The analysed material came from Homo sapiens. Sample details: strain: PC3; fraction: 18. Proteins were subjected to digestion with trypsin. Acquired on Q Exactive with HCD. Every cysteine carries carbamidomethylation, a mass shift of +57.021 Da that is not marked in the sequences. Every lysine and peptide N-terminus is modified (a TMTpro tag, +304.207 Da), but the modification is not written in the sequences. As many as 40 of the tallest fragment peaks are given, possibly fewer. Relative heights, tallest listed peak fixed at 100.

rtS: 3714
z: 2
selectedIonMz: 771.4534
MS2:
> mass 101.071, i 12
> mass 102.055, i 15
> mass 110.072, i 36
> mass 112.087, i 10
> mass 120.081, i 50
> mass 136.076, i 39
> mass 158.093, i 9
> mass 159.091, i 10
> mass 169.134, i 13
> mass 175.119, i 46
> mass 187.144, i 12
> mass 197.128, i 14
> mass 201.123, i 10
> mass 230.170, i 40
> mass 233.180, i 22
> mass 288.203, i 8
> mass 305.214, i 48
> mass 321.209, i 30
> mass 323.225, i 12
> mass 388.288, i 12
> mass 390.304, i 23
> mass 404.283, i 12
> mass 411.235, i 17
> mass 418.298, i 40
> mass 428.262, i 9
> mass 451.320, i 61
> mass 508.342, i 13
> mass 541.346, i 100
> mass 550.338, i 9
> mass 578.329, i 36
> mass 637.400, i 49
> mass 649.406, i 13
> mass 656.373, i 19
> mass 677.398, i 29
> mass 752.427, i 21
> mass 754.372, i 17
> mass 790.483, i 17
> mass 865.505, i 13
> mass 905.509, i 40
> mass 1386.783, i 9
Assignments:
| m/z | ion |
|---|---|
| 451.320 | y1 |
| 637.400 | y2 |
| 305.214 | cleaved tag |
| 418.298 | b1 |
| 905.509 | b5 |
| 578.329 | b2 |
| 677.398 | b3 |
| 390.304 | a1 |
| 752.427 | y3 |
| 790.483 | b4 |
| 649.406 | a3 |
| 865.505 | y4 |
| 159.091 | Imm-W |
| 550.338 | a2 |
Plausible peptides:
- LCVIDWK (prob. 99%)
Modified residues: only the fixed ones
Chemical formula: C59[13C]14H118N12[15N]4O17S
Mass error: -0.7 ppm
Cleavages seen: 6 of 6
Measured neutral mass: 1540.892 Da
Residues the ladder does not order: none